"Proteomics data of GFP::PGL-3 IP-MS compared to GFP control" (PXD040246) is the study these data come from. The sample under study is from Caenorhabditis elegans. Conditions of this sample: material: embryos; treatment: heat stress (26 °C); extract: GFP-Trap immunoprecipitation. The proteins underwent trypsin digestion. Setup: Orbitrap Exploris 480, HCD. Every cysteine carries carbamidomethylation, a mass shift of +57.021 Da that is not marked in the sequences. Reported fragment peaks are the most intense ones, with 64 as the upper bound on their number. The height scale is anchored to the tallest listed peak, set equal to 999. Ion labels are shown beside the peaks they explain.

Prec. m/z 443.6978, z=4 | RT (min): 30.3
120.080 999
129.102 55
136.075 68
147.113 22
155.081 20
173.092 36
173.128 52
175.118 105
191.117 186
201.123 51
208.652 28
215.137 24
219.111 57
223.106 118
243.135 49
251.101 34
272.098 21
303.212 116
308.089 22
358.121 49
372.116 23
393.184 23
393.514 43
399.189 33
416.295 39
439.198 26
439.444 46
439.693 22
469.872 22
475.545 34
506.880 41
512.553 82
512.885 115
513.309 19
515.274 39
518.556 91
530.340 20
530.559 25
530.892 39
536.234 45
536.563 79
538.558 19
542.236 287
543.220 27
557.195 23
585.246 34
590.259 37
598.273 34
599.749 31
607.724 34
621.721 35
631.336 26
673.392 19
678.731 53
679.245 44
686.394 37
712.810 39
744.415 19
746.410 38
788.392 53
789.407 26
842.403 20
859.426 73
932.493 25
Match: no peptide assigned